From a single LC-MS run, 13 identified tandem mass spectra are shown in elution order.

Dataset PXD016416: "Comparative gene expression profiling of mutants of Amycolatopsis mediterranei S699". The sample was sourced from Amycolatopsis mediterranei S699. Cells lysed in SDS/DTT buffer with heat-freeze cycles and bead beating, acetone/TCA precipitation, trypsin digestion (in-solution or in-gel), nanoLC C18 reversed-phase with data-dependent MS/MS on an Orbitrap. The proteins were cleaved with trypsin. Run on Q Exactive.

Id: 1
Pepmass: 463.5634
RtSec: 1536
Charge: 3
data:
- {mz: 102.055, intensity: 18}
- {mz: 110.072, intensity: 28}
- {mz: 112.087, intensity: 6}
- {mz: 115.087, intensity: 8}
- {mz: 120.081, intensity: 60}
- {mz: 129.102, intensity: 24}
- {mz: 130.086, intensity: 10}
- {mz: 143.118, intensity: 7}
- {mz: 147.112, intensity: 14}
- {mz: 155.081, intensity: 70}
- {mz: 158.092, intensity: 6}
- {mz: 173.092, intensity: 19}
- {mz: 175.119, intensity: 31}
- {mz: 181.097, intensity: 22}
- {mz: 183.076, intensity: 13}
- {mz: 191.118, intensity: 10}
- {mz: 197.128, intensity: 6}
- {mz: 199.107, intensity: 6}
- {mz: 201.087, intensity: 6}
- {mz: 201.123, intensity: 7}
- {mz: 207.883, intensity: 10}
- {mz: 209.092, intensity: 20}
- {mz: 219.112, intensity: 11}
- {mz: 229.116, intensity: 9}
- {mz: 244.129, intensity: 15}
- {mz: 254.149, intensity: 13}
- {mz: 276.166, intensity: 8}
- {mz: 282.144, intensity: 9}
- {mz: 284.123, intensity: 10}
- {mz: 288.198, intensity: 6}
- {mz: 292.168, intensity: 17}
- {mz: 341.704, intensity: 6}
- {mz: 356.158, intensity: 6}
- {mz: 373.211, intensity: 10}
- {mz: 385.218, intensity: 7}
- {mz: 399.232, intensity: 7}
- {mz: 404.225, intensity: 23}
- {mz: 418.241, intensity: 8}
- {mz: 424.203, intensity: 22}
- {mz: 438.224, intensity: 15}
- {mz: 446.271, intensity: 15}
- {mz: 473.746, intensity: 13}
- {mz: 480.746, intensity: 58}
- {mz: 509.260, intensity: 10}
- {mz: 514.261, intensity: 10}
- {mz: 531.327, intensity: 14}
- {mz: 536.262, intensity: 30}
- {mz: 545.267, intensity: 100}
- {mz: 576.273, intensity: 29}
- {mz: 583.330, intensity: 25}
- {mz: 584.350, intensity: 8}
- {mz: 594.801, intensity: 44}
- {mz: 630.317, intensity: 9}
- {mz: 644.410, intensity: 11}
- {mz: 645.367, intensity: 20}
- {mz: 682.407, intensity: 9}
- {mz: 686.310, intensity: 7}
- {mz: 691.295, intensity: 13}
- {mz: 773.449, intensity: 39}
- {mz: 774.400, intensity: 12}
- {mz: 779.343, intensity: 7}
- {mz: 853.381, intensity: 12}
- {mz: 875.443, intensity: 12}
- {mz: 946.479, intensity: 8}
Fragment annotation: {"y1": 175.119, "y2": 276.166, "y3": 404.225, "y5": 576.273, "y6": 691.295, "y7^2": 424.203, "y8^2": 480.746, "y9^2": 545.267, "y10^2": 594.801, "y11^2": 630.317, "b2": 201.087, "y1-17": 158.092, "y9-18^2": 536.262, "b2-18": 183.076, "b3-18": 282.144, "a1": 102.055, "a2": 173.092, "internal LRD": 385.218, "internal ELR": 399.232, "internal ELRD": 514.261, "imm R-17": 112.087}
Sequence: EAVELRDGDQTR (confidence 99%)
Modifications: none
Calculated monoisotopic mass: 1387.6692 Da
Explained intensity: 42%
Measured neutral mass: 1387.668 Da

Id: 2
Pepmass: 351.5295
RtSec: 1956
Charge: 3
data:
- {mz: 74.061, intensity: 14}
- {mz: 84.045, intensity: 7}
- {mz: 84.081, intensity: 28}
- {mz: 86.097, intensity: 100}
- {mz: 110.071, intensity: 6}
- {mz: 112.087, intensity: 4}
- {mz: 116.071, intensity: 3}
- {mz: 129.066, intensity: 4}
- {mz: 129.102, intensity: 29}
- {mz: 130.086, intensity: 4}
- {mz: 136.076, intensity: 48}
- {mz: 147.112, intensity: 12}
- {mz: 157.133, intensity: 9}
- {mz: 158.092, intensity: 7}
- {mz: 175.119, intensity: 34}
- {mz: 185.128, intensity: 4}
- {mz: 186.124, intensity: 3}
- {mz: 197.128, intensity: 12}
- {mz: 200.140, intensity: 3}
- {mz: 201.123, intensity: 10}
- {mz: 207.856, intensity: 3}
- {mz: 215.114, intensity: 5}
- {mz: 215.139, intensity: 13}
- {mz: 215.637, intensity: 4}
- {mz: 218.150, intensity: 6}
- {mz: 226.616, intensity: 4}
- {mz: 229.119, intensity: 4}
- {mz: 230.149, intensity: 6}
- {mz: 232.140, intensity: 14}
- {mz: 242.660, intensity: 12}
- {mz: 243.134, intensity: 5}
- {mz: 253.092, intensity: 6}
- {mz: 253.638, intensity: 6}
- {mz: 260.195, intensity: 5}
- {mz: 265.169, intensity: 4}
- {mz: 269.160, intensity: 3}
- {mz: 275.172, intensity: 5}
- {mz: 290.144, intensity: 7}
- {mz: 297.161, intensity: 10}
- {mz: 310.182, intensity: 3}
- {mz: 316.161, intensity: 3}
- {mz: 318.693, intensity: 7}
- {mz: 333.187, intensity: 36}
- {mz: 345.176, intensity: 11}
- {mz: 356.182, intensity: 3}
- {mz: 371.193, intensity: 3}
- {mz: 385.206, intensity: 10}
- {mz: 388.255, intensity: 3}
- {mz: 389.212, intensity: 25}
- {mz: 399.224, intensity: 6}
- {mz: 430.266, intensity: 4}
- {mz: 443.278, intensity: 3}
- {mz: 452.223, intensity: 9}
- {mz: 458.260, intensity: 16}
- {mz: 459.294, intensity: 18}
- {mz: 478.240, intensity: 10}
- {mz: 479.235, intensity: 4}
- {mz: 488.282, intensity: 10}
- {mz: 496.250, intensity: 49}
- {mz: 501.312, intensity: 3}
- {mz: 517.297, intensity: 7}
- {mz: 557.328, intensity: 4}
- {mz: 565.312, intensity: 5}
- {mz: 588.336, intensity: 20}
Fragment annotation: {"y1": 175.119, "y2": 232.140, "y3": 333.187, "y4": 496.250, "b2": 230.149, "b3": 345.176, "b4": 458.260, "b5": 557.328, "y1-17": 158.092, "y2-17": 215.114, "y3-17": 316.161, "y4-18": 478.240, "a1": 74.061, "a4": 430.266, "internal DI-28": 201.123, "internal DI": 229.119, "imm K-17": 84.081, "imm L/I": 86.097, "imm R-17": 112.087, "imm Y": 136.076}
Sequence: TKDIVYTGR (confidence 99%)
Modifications: none
Calculated monoisotopic mass: 1051.5662 Da
Explained intensity: 55%
Measured neutral mass: 1051.567 Da

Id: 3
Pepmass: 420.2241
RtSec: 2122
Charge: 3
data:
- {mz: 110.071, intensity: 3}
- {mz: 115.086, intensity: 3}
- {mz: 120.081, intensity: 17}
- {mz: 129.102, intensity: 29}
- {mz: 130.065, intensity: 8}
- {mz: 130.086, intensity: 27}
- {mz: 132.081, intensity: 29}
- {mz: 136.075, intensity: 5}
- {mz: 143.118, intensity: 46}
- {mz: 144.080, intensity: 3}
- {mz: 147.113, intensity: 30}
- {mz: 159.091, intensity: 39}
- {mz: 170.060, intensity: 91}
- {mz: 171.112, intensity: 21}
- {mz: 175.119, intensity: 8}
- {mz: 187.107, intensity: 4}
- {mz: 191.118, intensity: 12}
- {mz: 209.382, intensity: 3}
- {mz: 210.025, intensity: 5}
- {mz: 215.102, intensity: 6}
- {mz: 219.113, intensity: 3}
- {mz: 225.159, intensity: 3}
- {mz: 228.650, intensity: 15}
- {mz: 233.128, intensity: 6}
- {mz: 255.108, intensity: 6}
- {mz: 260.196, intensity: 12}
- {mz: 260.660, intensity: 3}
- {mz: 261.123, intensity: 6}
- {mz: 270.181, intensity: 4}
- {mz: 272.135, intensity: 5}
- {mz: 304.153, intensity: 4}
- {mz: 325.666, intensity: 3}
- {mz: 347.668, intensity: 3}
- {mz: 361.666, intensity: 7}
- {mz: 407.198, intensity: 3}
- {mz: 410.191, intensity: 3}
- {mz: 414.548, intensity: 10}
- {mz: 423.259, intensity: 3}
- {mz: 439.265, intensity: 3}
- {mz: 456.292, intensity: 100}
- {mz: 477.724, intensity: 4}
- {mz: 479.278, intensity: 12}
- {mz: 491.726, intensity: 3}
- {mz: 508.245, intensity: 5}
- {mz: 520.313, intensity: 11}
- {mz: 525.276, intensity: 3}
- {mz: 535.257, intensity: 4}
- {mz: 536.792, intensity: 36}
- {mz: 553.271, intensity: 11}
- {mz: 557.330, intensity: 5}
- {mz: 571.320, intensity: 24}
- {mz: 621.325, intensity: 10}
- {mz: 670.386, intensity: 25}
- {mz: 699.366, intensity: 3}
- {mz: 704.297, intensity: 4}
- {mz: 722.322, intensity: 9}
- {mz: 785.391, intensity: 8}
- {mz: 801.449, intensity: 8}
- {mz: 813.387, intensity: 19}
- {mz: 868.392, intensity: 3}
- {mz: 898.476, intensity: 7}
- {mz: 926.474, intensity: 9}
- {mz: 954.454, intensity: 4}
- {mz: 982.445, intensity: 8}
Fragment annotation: {"y1": 147.113, "y2": 260.196, "y3": 423.259, "y4": 520.313, "y4^2": 260.660, "y7": 801.449, "y8^2": 479.278, "y9^2": 536.792, "y1-18": 129.102, "y1-17": 130.086, "b6-17": 722.322, "b6-17^2": 361.666, "b7-17^2": 410.191, "b8-17": 982.445, "b8-17^2": 491.726, "precursor-17^3": 414.548, "imm Y": 136.075, "imm W": 159.091}
Sequence: WDRPPSPYLK (confidence 99%)
Modifications: none
Calculated monoisotopic mass: 1257.6506 Da
Explained intensity: 31%
Measured neutral mass: 1257.650 Da
Apparently also in the isolation window: GLVDPALR (2+, m/z 420.75): b2 171.112, y1 175.119, b3 270.181, y4 456.292, y5 571.320, y6 670.386

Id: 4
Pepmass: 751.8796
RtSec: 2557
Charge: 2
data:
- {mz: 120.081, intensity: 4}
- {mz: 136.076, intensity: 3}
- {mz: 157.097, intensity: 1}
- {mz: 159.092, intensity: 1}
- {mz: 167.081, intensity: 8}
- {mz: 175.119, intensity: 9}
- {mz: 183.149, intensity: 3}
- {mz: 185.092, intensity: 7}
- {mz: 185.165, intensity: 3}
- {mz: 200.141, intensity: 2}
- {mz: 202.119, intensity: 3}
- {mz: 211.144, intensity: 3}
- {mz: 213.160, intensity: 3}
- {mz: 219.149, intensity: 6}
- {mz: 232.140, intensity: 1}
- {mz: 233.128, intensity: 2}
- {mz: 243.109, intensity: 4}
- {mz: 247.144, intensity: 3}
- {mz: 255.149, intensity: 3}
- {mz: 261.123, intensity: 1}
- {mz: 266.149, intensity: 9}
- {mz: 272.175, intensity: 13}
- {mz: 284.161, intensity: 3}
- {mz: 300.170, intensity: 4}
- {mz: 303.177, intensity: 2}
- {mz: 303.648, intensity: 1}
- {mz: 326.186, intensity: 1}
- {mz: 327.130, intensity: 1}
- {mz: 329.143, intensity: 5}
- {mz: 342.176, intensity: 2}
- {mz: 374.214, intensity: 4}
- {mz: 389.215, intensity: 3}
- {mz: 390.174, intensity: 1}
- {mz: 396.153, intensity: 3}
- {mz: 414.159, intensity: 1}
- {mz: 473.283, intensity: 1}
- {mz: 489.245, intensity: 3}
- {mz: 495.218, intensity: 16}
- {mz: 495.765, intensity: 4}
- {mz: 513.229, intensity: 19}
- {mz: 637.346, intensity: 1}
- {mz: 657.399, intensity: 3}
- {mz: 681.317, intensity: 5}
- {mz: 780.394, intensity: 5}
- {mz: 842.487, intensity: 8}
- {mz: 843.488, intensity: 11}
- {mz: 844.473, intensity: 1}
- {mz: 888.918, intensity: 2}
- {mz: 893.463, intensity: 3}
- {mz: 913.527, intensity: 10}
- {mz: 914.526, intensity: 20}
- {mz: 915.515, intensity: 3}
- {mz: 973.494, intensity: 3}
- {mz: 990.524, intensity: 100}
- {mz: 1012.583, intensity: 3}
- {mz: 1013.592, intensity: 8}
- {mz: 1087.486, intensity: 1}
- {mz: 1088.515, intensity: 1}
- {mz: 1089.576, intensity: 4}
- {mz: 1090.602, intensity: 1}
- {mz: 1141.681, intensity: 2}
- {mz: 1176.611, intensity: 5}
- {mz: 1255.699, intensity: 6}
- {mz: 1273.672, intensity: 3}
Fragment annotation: {"y1": 175.119, "y3": 389.215, "y5": 681.317, "y6": 780.394, "y7": 893.463, "y8": 990.524, "y8^2": 495.765, "y9": 1089.576, "y10": 1176.611, "y11": 1273.672, "y11^2": 637.346, "b4": 327.130, "b5": 414.159, "b6": 513.229, "y8-17": 973.494, "b5-18": 396.153, "b6-18": 495.218, "internal PS-28": 157.097, "internal PS-18": 167.081, "internal PI-28": 183.149, "internal PS": 185.092, "internal IV-28": 185.165, "internal PI": 211.144, "internal IV": 213.160, "internal PSV-18": 266.149, "internal PSV": 284.161, "imm Y": 136.076}
Sequence: GGDPSVPIVYEVDR (confidence 99%)
Modifications: none
Calculated monoisotopic mass: 1501.7413 Da
Explained intensity: 60%
Measured neutral mass: 1501.745 Da
Apparently also in the isolation window: VFGGQVAGQALVAAGR (2+, m/z 750.92): y2 232.140, b2 247.144, y3 303.177, y4 374.214, y5 473.283, b5 489.245, y7 657.399, y9 842.487, y11 1012.583

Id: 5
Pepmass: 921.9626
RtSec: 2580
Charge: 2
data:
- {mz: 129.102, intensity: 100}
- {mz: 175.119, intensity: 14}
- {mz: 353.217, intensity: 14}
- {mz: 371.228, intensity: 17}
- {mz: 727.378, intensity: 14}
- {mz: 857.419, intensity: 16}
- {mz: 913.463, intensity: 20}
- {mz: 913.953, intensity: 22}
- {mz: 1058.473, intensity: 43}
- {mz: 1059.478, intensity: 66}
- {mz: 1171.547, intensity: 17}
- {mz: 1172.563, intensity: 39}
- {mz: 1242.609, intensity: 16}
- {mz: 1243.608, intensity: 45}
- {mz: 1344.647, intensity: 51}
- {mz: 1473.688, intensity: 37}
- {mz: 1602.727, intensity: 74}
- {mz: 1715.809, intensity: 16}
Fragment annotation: {"y1": 175.119, "y5": 727.378, "y8": 1058.473, "y9": 1171.547, "y10": 1242.609, "b3": 371.228, "b3-18": 353.217, "precursor-17^2": 913.463}
Sequence: KLEETALSDEYFIER (confidence 90%)
Modifications: none
Calculated monoisotopic mass: 1841.9047 Da
Explained intensity: 25%
Measured neutral mass: 1841.911 Da

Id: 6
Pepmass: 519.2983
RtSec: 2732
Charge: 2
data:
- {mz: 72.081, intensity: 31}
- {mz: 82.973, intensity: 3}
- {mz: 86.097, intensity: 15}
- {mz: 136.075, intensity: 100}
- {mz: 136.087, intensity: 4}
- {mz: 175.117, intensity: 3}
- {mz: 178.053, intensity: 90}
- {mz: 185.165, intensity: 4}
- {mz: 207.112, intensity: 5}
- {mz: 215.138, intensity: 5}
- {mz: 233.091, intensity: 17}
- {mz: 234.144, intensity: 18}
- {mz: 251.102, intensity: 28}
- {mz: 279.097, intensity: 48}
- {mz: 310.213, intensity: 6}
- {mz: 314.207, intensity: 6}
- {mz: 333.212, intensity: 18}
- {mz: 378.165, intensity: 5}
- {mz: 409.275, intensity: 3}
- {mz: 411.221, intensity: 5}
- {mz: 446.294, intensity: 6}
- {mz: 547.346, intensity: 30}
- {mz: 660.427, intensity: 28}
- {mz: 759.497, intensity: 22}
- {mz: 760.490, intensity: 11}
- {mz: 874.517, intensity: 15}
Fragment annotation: {"y2": 234.144, "y3": 333.212, "y4": 446.294, "y5": 547.346, "y6": 660.427, "y7": 759.497, "y8": 874.517, "b2": 279.097, "b3": 378.165, "y4-17^2": 215.138, "a2": 251.102, "internal VLT": 314.207, "imm V": 72.081, "imm L/I": 86.097, "imm Y": 136.075}
Sequence: YDVLTLVSK (confidence 99%)
Modifications: none
Calculated monoisotopic mass: 1036.5805 Da
Explained intensity: 71%
Measured neutral mass: 1036.582 Da

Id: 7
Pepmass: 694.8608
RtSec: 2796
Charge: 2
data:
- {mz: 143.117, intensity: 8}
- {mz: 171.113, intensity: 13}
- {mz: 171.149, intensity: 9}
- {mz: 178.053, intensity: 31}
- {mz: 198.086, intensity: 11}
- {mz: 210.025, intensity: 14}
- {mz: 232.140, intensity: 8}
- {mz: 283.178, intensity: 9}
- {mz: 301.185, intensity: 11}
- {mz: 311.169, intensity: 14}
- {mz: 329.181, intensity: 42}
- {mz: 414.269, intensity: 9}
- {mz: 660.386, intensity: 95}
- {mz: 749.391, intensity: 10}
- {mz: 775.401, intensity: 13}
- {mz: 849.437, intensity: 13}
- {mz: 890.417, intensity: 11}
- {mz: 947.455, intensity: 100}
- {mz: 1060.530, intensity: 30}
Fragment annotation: {"y2": 232.140, "y6": 660.386, "y7": 775.401, "y9": 947.455, "y10": 1060.530, "b2": 171.113, "b4": 329.181, "b4-18": 311.169, "a2": 143.117, "a4": 301.185}
Sequence: IGSAIGDDPFALGR (confidence 90%)
Modifications: none
Calculated monoisotopic mass: 1387.7096 Da
Explained intensity: 74%
Measured neutral mass: 1387.707 Da

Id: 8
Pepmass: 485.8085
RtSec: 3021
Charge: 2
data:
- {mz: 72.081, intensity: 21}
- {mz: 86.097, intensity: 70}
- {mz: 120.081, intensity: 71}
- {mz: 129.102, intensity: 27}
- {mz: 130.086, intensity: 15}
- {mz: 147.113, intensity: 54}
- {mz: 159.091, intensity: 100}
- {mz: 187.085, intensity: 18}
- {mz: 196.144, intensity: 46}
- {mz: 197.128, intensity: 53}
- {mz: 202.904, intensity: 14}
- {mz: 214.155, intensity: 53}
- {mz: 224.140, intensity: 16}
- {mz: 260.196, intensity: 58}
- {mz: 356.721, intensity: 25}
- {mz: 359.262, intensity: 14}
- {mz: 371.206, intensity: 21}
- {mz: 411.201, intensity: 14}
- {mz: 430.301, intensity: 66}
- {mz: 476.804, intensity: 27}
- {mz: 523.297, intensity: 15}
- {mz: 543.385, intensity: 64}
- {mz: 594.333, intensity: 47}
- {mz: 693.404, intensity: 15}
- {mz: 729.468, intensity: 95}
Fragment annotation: {"y1": 147.113, "y2": 260.196, "y3": 359.262, "y4": 430.301, "y5": 543.385, "y6": 729.468, "y1-18": 129.102, "y1-17": 130.086, "y6-17^2": 356.721, "b2-18": 224.140, "b3-17": 411.201, "b4-18": 523.297, "b5-18": 594.333, "b6-18": 693.404, "a2": 214.155, "precursor-18^2": 476.804, "internal WLA": 371.206, "imm V": 72.081, "imm L/I": 86.097, "imm W": 159.091}
Sequence: QLWLAVLK (confidence 99%)
Modifications: none
Calculated monoisotopic mass: 969.6011 Da
Explained intensity: 80%
Measured neutral mass: 969.602 Da

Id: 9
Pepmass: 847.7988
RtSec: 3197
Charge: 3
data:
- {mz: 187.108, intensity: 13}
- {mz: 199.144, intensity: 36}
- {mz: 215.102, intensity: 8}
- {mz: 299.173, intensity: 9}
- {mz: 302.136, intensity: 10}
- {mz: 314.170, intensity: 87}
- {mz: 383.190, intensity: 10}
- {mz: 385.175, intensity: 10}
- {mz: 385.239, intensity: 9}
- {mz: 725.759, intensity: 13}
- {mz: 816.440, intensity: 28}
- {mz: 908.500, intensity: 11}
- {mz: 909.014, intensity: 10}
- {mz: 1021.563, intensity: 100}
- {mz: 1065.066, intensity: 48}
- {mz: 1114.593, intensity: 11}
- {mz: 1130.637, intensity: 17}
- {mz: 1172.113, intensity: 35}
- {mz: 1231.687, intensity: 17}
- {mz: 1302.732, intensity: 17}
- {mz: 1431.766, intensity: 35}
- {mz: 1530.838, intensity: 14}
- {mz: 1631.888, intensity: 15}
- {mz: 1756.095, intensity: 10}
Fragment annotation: {"y11": 1130.637, "y12": 1231.687, "y13": 1302.732, "y14": 1431.766, "y15": 1530.838, "y16": 1631.888, "y16^2": 816.440, "y18^2": 908.500, "y20^2": 1021.563, "y21^2": 1065.066, "y22^2": 1114.593, "y23^2": 1172.113, "b2": 199.144, "b3": 314.170, "internal VS": 187.108, "internal VD": 215.102, "internal ALTV": 385.239}
Sequence: VVDVSPEALTVEATGTSDKIGALLR (confidence 90%)
Modifications: none
Calculated monoisotopic mass: 2540.3697 Da
Explained intensity: 88%
Measured neutral mass: 2540.375 Da

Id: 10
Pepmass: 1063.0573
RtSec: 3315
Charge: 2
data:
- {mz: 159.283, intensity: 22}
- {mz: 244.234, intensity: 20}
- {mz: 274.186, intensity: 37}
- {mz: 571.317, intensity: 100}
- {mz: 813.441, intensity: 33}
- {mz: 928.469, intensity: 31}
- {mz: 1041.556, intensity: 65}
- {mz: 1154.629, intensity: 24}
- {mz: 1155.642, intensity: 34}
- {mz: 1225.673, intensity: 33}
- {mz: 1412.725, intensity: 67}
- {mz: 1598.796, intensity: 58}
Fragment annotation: {"y2": 274.186, "y5": 571.317, "y7": 813.441, "y8": 928.469, "y9": 1041.556, "y10": 1154.629, "y11": 1225.673, "y10 isotope": 1155.642}
Sequence: LAETLDAGEALLDELPAEVR (confidence 90%)
Modifications: none
Calculated monoisotopic mass: 2124.0950 Da
Explained intensity: 68%
Measured neutral mass: 2124.100 Da

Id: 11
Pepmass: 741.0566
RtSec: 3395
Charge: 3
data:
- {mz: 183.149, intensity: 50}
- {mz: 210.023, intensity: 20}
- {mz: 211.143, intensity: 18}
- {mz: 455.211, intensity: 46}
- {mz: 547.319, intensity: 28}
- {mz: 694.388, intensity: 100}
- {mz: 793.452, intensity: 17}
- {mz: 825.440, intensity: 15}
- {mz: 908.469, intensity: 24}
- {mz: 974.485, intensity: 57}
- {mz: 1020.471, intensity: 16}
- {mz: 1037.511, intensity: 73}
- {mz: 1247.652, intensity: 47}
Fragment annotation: {"y5": 547.319, "y6": 694.388, "y7": 793.452, "y8": 908.469, "y9": 1037.511, "y11": 1247.652, "b8": 974.485, "y9-17": 1020.471, "b7-18": 825.440, "internal PI-28": 183.149, "internal PI": 211.143, "internal PIED": 455.211}
Sequence: ELDKPFLMPIEDVFTITGR (confidence 90%)
Modifications: none
Calculated monoisotopic mass: 2220.1500 Da
Explained intensity: 96%
Measured neutral mass: 2220.148 Da

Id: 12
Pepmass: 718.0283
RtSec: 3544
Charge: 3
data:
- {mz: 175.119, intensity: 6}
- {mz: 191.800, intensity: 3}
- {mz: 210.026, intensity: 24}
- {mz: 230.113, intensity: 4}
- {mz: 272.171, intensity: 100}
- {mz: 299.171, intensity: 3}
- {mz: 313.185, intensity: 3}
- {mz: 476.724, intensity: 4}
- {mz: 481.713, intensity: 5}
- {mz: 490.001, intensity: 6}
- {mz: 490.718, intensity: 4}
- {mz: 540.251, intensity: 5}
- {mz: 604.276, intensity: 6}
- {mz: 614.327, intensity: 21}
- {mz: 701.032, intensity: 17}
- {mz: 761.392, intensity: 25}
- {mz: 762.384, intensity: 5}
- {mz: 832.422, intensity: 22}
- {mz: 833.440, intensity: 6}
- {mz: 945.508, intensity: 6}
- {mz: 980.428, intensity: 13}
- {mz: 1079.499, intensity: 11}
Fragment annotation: {"y1": 175.119, "y2": 272.171, "y6": 614.327, "y7": 761.392, "y8": 832.422, "y9": 945.508, "b2": 230.113, "b9": 980.428, "b9^2": 490.718, "b10": 1079.499, "b10^2": 540.251, "b11^2": 604.276, "b9-18^2": 481.713, "internal AVQ": 299.171, "internal QLA": 313.185}
Sequence: TQDKDGYTAVQLAFGAVDPR (confidence 90%)
Modifications: none
Calculated monoisotopic mass: 2151.0596 Da
Explained intensity: 78%
Measured neutral mass: 2151.063 Da

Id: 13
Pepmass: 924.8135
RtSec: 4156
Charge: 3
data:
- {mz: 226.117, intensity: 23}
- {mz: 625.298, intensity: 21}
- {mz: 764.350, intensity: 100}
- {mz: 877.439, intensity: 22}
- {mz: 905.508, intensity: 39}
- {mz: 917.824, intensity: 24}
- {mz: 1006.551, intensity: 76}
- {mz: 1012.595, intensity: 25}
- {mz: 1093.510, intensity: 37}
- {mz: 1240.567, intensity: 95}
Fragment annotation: {"y6": 764.350, "y7": 877.439, "y9": 1093.510, "y10": 1240.567, "b9": 905.508, "b10": 1006.551, "internal PQ": 226.117}
Sequence: ALLAHASQITPQSTLFTDLPEDTFR (confidence 90%)
Modifications: none
Calculated monoisotopic mass: 2771.4130 Da
Explained intensity: 85%
Measured neutral mass: 2771.419 Da